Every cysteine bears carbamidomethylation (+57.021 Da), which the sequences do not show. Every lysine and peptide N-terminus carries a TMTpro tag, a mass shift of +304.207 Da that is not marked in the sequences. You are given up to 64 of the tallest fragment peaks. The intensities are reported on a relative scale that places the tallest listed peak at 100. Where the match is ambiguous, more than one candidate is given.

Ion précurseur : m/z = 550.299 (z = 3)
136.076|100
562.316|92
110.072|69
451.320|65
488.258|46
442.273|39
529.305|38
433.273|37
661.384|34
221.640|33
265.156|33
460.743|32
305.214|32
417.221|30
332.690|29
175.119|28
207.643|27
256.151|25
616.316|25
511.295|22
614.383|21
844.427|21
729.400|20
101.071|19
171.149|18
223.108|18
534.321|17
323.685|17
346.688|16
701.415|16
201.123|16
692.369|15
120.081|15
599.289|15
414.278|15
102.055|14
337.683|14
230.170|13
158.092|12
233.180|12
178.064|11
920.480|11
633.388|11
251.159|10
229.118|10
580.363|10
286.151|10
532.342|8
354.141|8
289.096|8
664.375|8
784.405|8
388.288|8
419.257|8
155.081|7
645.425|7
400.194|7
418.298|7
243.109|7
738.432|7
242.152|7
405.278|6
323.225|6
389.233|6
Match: HSYIDLQAGGGAR
Chance of being right: 90%
Elemental formula: C65[13C]7H114N20[15N]2O22 | Explained intensity: 57% | Bond coverage: 9 of 12 | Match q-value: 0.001 | From protein: Protein FAM171A2 (FAM171A2, A8MVW0) | Location: 668-680 | Observed mass: 1647.875 Da | Order not shown by the fragments: G9-A12
Ions assigned: 101.071: immonium Q, 110.072: immonium H, 136.076: immonium Y, 158.092: y1-NH3+, 175.119: y1+, 201.123: int(ID-CO), 221.640: b1++, 229.118: int(ID), 242.152: int(LQ), 243.109: int(AGGG), 256.151: b2-H2O++, 265.156: b2++, 286.151: y3-NH3+, 305.214: whole tag, 337.683: b3-H2O++, 346.688: b3++, 400.194: y5-NH3+, 414.278: a1+, 417.221: y5+, 442.273: b1+, 460.743: b5++, 488.258: y6+, 511.295: b2-H2O+, 529.305: b2+, 599.289: y7-NH3+, 616.316: y7+, 664.375: a3+, 692.369: b3+, 729.400: y8+, 844.427: y9+, 920.480: b5+

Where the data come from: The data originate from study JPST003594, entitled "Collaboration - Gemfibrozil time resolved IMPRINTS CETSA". The sample is from Homo sapiens. Proteolytic enzyme: trypsin. The measurements used Q Exactive as the mass spectrometer and HCD for fragmentation.